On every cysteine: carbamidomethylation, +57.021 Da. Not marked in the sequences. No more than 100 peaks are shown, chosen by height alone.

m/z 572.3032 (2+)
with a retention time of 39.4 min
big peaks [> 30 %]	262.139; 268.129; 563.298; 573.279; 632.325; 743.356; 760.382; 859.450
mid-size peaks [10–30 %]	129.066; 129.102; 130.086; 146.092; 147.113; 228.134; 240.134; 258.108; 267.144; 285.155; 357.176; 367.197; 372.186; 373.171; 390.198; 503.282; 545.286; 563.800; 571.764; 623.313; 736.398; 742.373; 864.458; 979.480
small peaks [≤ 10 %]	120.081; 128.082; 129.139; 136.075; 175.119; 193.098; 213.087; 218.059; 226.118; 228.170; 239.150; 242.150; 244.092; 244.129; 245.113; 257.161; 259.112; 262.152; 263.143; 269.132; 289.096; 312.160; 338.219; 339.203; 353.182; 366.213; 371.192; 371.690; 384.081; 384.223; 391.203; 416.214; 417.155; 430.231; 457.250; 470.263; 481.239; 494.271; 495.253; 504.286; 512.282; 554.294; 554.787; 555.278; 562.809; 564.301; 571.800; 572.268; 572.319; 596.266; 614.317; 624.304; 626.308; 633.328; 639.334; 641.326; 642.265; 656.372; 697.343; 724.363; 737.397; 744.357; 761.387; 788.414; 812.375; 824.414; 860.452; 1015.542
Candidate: QK(+27.99)VQELQDK (90%)
Mods: formylation on K2; Monoisotopic mass: 1142.5932 Da; Matched intensity: 77%; Species: Bos taurus; Measured neutral mass: 1142.592 Da; Order taken from the database: none
Annotated peaks: y1-H2O 129.10, y1-NH3 130.09, y1 147.11, int(VQ) 228.13, int(LQ) 242.15, int(QD) 244.09, y2-H2O 244.13, y2-NH3 245.11, a2 257.16, int(QE) 258.11, int(QE) M+1 259.11, y2 262.14, y2 M+1 263.14, b2-H2O 267.14, b2-NH3 268.13, b2-NH3 M+1 269.13, b2 285.16, b5-H2O²⁺ 312.16, int(QEL-H2O) 353.18, int(VQE) 357.18, b3-H2O 366.21, b3-NH3 367.20, int(QEL) 371.19, y3-H2O 372.19, y3-NH3 373.17, b3 384.22, y3 390.20, y3 M+1 391.20, y7²⁺ 430.23, int(VQEL) 470.26, b4-H2O 494.27, b4-NH3 495.25, y4 503.28, y4 M+1 504.29, b4 512.28, precursor-H2O²⁺ 563.30, precursor-H2O²⁺ M+1 563.80, precursor-H2O²⁺ M+2 564.30, y5-H2O 614.32, b5-H2O 623.31, b5-NH3 624.30, y5 632.33, y5 M+1 633.33, b5 641.33, b6-H2O 736.40, b6-H2O M+1 737.40, y6-H2O 742.37, y6-NH3 743.36, y6-NH3 M+1 744.36, y6 760.38, y6 M+1 761.39, y7 859.45, y7 M+1 860.45, b7-H2O 864.46, b8-H2O 979.48, y8 1015.54

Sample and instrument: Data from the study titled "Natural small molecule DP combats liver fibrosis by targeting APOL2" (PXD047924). Taxonomy: Homo sapiens. Sample conditions: strain: LX-2; material: hepatic stellate cells (live-cell labeling); comparison: 10 µM DP-PT probe versus no-probe control. Digest: trypsin. Which instrument and fragmentation? Q Exactive and HCD.